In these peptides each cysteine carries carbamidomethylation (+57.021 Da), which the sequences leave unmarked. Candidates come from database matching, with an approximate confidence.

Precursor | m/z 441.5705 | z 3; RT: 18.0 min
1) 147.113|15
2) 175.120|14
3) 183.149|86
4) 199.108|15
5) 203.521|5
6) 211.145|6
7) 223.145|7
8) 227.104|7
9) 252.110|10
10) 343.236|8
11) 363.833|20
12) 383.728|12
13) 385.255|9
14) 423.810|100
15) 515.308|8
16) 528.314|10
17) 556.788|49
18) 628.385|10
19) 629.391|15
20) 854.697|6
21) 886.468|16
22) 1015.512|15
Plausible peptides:
#1 PIPEDDKNAPVK (confident, 99%)
Modified residues: none | Calculated mass: 1321.6878 Da | Backbone bonds with an ion: 6 of 11 | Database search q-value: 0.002 | Order not fixed by the main ion series: P1-I2, D5-K7, N8-A9, P10-V11
Assigned peaks: y1+ 147.113, y3+ 343.236, y5+ 528.314, y8+ 886.468, y9+ 1015.512, y10++ 556.788, b2+ 211.145, a2+ 183.149, internal PE-CO 199.108, internal PE 227.104

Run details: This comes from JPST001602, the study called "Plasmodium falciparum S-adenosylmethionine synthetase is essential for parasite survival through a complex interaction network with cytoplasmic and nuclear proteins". Sample details: organism: Plasmodium falciparum; strain: NF54; extract: streptavidin pull-down of biotinylated proteins; method: nanoLC-MS/MS Orbitrap Exploris 480 DDA positive mode. Digestion enzyme: trypsin. These are HCD spectra.